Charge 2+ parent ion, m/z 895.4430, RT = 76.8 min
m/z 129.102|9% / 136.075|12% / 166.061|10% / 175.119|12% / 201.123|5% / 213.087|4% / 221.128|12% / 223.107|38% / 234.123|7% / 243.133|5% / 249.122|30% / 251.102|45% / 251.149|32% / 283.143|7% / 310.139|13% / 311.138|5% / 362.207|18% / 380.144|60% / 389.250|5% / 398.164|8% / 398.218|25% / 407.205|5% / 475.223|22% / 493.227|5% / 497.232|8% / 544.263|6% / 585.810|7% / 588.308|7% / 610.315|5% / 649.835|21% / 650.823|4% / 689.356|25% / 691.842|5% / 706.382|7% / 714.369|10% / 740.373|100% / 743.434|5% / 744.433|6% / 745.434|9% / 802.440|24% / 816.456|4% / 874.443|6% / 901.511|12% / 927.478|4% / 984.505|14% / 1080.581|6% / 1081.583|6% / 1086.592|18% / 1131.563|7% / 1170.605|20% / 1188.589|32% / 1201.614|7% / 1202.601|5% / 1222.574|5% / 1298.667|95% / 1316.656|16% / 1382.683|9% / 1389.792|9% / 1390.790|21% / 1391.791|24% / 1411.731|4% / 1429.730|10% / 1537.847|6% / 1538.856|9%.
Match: FYPPDPAQLQEDITR
Probability: 0.90
Precursor error: +1.8 ppm
Share of listed intensity explained: 20%
Cleavages seen: 5 of 14
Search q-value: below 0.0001
Measured neutral mass: 1788.871 Da
Stretches of unproven order: F1-Y2, P4-D5, P6-D12, I13-T14
Interpreted peaks:
m/z 129.102|9% (?) / 136.075|12% (imm Y) / 166.061|10% (?) / 175.119|12% (y1+) / 201.123|5% (?) / 213.087|4% (?) / 221.128|12% (?) / 223.107|38% (?) / 234.123|7% (?) / 243.133|5% (?) / 249.122|30% (?) / 251.102|45% (?) / 251.149|32% (?) / 283.143|7% (a2+) / 310.139|13% (?) / 311.138|5% (b2+) / 362.207|18% (?) / 380.144|60% (?) / 389.250|5% (y3+) / 398.164|8% (?) / 398.218|25% (?) / 407.205|5% (?) / 475.223|22% (?) / 493.227|5% (?) / 497.232|8% (?) / 544.263|6% (?) / 585.810|7% (y10++) / 588.308|7% (?) / 610.315|5% (?) / 649.835|21% (?) / 650.823|4% (?) / 689.356|25% (?) / 691.842|5% (y12++) / 706.382|7% (?) / 714.369|10% (?) / 740.373|100% (y13++) / 743.434|5% (?) / 744.433|6% (?) / 745.434|9% (?) / 802.440|24% (?) / 816.456|4% (?) / 874.443|6% (?) / 901.511|12% (?) / 927.478|4% (?) / 984.505|14% (y8-H2O+) / 1080.581|6% (?) / 1081.583|6% (?) / 1086.592|18% (?) / 1131.563|7% (?) / 1170.605|20% (y10+) / 1188.589|32% (?) / 1201.614|7% (?) / 1202.601|5% (?) / 1222.574|5% (?) / 1298.667|95% (?) / 1316.656|16% (?) / 1382.683|9% (y12+) / 1389.792|9% (?) / 1390.790|21% (?) / 1391.791|24% (?) / 1411.731|4% (?) / 1429.730|10% (?) / 1537.847|6% (?) / 1538.856|9% (?).

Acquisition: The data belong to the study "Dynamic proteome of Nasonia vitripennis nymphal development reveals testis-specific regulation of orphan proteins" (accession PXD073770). The specimen is from Nasonia vitripennis. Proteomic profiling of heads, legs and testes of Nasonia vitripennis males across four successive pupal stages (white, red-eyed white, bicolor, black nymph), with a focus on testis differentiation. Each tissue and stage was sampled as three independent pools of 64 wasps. Proteins were cut into peptides with trypsin. The peptides were measured on Q Exactive HF.